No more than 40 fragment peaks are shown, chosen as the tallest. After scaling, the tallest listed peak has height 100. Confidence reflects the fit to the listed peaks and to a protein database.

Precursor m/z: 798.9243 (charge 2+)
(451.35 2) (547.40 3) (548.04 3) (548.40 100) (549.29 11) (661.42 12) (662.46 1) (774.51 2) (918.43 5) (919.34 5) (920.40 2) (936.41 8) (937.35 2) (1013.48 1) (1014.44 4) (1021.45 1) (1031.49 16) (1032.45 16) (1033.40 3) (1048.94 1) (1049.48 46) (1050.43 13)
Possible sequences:
  ETFEDSNLIPK[+304.2071] | fairly confident
PTMs: a TMTpro tag on K11
Theoretical neutral mass: 1595.8367 Da
Share of listed intensity explained: 87%
From protein: Asparagine synthetase [glutamine-hydrolyzing] (ASNS, P08243)
Measured neutral mass: 1595.834 Da
Residues the ladder does not order: E1-N7
Peak identities:
- 451.35: y1
- 548.40: y2
- 549.29: y2 isotope
- 661.42: y3
- 662.46: y3 isotope
- 774.51: y4
- 918.43: b8-H2O
- 919.34: b8-NH3
- 920.40: b8-NH3 isotope
- 936.41: b8
- 937.35: b8 isotope
- 1031.49: b9-H2O
- 1049.48: b9
- 1050.43: b9 isotope

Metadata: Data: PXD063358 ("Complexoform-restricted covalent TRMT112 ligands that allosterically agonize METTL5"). Species of origin: Homo sapiens. Conditions of this sample: strain: Ramos; material: cells; extract: streptavidin enrichment of probe-labelled proteins (protein-directed ABPP); method: TMT multiplex, MS3, Orbitrap; multiplexed conditions: DMSO or competitors FWG-1A, FWG-1B, FWG-2A, FWG-2B (50 µM, 3 h) followed by alkyne probes FWG-3A, FWG-3B, FWG-4A, FWG-4B (10 µM, 1 h); fraction: 04. enzyme=trypsin. Fragmentation | CID. Fragments were measured at unit resolution, so match them within 0.5 m/z.